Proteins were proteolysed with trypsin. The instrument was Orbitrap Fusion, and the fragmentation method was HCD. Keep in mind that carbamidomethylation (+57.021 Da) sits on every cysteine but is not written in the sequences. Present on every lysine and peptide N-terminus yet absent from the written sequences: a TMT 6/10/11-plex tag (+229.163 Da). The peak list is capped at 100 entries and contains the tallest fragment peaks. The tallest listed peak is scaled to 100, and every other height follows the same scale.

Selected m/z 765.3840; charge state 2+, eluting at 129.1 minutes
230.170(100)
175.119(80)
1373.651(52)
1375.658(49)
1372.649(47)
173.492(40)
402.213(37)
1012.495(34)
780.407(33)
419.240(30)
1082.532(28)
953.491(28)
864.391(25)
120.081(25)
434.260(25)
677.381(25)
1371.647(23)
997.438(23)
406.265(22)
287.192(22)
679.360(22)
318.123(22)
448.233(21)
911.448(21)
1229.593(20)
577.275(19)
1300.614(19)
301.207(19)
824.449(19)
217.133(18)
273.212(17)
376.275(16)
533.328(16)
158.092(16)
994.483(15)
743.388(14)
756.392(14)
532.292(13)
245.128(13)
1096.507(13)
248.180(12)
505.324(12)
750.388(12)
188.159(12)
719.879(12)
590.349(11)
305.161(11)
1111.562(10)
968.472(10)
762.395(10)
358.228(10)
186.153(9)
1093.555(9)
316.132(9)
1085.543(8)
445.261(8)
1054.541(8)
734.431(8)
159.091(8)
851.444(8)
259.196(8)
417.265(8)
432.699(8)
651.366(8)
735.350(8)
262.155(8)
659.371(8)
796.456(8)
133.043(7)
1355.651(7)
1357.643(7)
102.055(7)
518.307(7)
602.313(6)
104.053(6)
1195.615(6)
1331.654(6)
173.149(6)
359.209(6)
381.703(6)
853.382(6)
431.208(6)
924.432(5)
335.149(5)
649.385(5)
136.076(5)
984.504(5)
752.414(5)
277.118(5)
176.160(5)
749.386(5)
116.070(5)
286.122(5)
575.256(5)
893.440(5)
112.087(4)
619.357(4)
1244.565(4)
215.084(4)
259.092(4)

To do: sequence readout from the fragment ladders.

Precursor neutral mass is 1528.753 Da (m/z 765.3840, charge state 2+).

y series, C-terminal residue first, counted from water plus a proton (19.018):
y1 175.119: +156.101 = R
y2 335.149: +160.030 = C(+57.02)
y3 448.233: +113.084 = L/I
y4 577.275: +129.042 = E
y6 853.382: +276.107 = a gap that may be E + F (this step gives no order)
y8 997.438: +144.056 = a gap that may be G + S (this step gives no order)
y9 1096.507: +99.069 = V
Subtracting the last y ion from MH+: 433.25 = a gap that may be F + G, after taking off the terminal +229.16 (this step gives no order)

We read the b series from the N-terminus, starting from a proton (1.007):
b1 287.192: +286.185 = G with the terminal +229.16
b2 434.260: +147.068 = F
b3 533.328: +99.068 = V
b4 590.349: +57.021 = G
b5 677.381: +87.032 = S
b6 824.449: +147.068 = F
b7 953.491: +129.042 = E
b8 1082.532: +129.041 = E
b9 1195.615: +113.083 = L/I
b10 1355.651: +160.036 = C(+57.02)
From the final b ion to the whole peptide (MH+ minus water): 156.10 = R

The matched peptide reads GFVGSFEELCR and has a calculated mass of 1528.755 Da. Note that the steps do not separate L from I.

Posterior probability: 99%
Marked peaks: 175.119 (y1 +R); 335.149 (y2 +C); 448.233 (y3 +L); 577.275 (y4 +E); 853.382 (y6 +FE); 997.438 (y8 +GS); 1096.507 (y9 +V); 287.192 (b1 +G); 434.260 (b2 +F); 533.328 (b3 +V); 590.349 (b4 +G); 677.381 (b5 +S); 824.449 (b6 +F); 953.491 (b7 +E); 1082.532 (b8 +E); 1195.615 (b9 +L); 1355.651 (b10 +C); 158.092 (y1-NH3); 318.123 (y2-NH3); 431.208 (y3-NH3); 659.371 (b5-H2O); 259.196 (a1); 406.265 (a2); 649.385 (a5); 796.456 (a6); 1054.541 (a8); 102.055 (E immonium); 112.087 (R-NH3 immonium); 120.081 (F immonium); 133.043 (C(cam) immonium); 230.170 (intact tag)
Likely co-fragmented peptide: AGSSFTMTVPFR [z=2] - 358.228 (b2); 419.240 (y3); 445.261 (b3); 518.307 (y4); 532.292 (b4); 619.357 (y5); 679.360 (b5); 780.407 (b6); 851.444 (y7); 911.448 (b7); 1012.495 (b8); 1085.543 (y9); 1111.562 (b9); 1229.593 (y11)